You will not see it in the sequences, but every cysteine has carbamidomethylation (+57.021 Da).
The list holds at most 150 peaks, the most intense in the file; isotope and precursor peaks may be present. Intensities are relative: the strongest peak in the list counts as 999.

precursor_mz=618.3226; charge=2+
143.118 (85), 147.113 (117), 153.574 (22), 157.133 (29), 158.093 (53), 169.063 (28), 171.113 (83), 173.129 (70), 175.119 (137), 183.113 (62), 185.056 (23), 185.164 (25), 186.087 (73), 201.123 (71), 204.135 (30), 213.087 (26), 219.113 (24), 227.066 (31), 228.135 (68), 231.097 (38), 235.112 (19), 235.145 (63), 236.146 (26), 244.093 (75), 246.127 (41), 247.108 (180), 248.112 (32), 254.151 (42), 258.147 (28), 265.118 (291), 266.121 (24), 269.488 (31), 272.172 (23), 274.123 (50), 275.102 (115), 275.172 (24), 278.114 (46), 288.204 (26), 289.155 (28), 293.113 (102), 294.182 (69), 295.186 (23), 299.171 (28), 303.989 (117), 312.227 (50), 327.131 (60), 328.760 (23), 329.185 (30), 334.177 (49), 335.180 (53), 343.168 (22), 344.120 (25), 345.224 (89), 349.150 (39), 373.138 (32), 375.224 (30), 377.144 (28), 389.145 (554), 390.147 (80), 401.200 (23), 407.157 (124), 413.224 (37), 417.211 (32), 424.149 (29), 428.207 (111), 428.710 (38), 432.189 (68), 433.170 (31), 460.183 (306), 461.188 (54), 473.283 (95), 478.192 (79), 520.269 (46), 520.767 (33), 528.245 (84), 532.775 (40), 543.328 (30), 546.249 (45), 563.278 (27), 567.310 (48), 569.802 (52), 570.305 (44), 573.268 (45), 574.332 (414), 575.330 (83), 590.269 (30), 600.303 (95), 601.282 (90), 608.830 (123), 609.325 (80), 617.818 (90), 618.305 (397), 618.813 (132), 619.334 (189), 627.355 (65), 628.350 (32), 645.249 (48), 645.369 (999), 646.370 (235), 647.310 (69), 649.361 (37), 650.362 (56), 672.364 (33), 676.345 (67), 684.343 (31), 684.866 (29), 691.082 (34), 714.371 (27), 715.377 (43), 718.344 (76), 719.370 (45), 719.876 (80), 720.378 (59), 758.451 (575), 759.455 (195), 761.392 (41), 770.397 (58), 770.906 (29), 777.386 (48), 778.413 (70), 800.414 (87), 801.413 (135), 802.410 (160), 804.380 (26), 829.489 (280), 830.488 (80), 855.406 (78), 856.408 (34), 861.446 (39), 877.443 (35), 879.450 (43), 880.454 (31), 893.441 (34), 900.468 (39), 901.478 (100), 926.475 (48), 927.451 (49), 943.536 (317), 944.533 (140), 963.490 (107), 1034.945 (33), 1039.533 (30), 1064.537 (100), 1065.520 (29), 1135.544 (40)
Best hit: EYNALATQGIR
Assignment confidence: almost certain
Alternative assignments: n/a
Modified residues: none; Molecular formula: C53H86N16O18; Calculated mass: 1234.6306 Da; Precursor error: +0.0 ppm; Share of listed intensity explained: 49%; Backbone bonds with an ion: 9 of 10; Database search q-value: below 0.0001; Protein: Mth938 domain-containing protein (AAMDC, Q32PA8); Location: 103-113; Species: Bos taurus; Stretches of unproven order: E1-Y2
Fragment matches: 175.119 = y1 +R | 288.204 = y2 +I | 345.224 = y3 +G | 473.283 = y4 +Q | 574.332 = y5 +T | 645.369 = y6 +A | 758.451 = y7 +L | 829.489 = y8 +A | 943.536 = y9 +N | 293.113 = b2 +EY | 407.157 = b3 +N | 478.192 = b4 +A | 158.093 = y1-NH3 | 627.355 = y6-H2O | 275.102 = b2-H2O | 389.145 = b3-H2O | 460.183 = b4-H2O | 573.268 = b5-H2O | 265.118 = a2 | 143.118 = internal GI-CO | 171.113 = internal GI | 186.087 = internal NA | 278.114 = internal YN | 299.171 = internal NAL | 349.150 = internal YNA | 266.121 = a2 iso1 | 390.147 = b3-H2O iso1 | 461.188 = b4-H2O iso1 | 575.330 = y5 iso1 | 646.370 = y6 iso1 | 759.455 = y7 iso1 | 830.488 = y8 iso1 | 944.533 = y9 iso1

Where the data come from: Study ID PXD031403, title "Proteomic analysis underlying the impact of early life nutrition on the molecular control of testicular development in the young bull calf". The sample was taken from Bos taurus. Testis tissue homogenized, digested with PreOmics iST kit; label-free DDA on Q Exactive HF-X with M-Class UPLC, C18 column, 85 min gradient. Digestion was done with trypsin. Method used for fragmentation: HCD.